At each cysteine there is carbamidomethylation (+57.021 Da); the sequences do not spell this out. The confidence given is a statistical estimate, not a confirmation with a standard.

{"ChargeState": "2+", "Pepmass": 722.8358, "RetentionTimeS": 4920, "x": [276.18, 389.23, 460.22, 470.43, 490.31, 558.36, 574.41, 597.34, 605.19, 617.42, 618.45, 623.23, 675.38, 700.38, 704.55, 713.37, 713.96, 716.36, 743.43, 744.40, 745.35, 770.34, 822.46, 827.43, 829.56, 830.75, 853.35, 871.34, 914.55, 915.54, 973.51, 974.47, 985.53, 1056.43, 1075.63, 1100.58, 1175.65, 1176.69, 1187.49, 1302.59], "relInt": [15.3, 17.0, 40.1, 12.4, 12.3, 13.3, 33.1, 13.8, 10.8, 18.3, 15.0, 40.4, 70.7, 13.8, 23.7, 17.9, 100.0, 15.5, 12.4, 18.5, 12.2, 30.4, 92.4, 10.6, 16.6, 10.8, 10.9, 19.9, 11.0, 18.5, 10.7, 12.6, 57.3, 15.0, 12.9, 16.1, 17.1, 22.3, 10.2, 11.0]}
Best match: AADSDYFTNALTR (prob. 0.99)
Precursor error: -4.1 ppm; Bond coverage: 9 of 12; Protein: Fe-S cluster assembly protein SufD (AB1Y20_007775, A0AB34IRW6); Protein's organism: Prymnesium parvum; Measured neutral mass: 1443.657 Da; Order not fixed by the main ion series: N9-A10, T12-R13
Ions assigned: y2 at 276.18; y3 at 389.23; b5 or y4 at 460.22; y5 at 574.41; b6-H2O at 605.19; b6 at 623.23; y6 at 675.38; precursor-H2O^2 at 713.96; b7 at 770.34; y7 at 822.46; b8-H2O at 853.35; b8 at 871.34; y8 at 985.53; b10 at 1056.43; y9 at 1100.58; y10 at 1187.49; y11 at 1302.59

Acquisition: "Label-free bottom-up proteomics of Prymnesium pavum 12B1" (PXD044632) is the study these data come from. The biological material was derived from Prymnesium parvum. The sample: strain: 12B1; material: lyophilized cell pellet; extract: tryptic peptides (urea/SDS lysate). The protease here was trypsin. Setup: Orbitrap Fusion, CID. Fragment m/z values are accurate only to about 0.5.